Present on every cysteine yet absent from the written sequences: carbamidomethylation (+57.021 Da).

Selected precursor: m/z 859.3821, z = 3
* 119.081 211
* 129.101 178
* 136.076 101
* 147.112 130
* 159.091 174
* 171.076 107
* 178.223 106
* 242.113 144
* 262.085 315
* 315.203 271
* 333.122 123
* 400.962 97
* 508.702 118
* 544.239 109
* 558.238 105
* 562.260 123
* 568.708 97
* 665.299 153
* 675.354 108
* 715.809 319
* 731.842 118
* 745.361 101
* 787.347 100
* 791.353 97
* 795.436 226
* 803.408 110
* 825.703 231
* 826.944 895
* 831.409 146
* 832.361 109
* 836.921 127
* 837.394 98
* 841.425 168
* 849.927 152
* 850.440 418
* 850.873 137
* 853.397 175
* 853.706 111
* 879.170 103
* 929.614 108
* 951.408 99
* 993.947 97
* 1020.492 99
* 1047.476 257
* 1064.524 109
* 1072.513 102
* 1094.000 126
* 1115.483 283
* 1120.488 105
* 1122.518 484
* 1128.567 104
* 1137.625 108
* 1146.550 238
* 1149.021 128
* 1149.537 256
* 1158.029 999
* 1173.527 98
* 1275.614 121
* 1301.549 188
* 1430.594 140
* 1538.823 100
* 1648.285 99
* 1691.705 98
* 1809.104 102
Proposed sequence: TCAGEDRPEVWEVDEQIDHYK
ID confidence: 0.99
Other candidates: none close
Modified residues: only the fixed ones; Calculated monoisotopic mass: 2575.1285 Da; Precursor mass error: -1.6 ppm; Explained intensity: 50%
Peaks accounted for:
  147.112 y1
  562.260 y4
  675.354 y5
  803.408 y6
  1047.476 y8
  1146.550 y9
  1094.000 y17^2+
  1122.518 y18^2+
  1158.029 y19^2+
  825.703 y20^3+
  262.085 b2
  333.122 b3
  508.702 b9^2+
  1115.483 b10
  558.238 b10^2+
  1301.549 b11
  1430.594 b12
  715.809 b12^2+
  951.408 b16^2+
  129.101 y1-H2O
  1020.492 y16-H2O^2+
  1149.021 y19-H2O^2+
  1149.537 y19-NH3^2+
  853.706 precursor-NH3^3+
  544.239 internal EVWE
  136.076 Imm-Y
  159.091 Imm-W

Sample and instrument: Sample conditions: run type: standard. Fragmentation | HCD. No biological sample was used; the peptides were synthesised.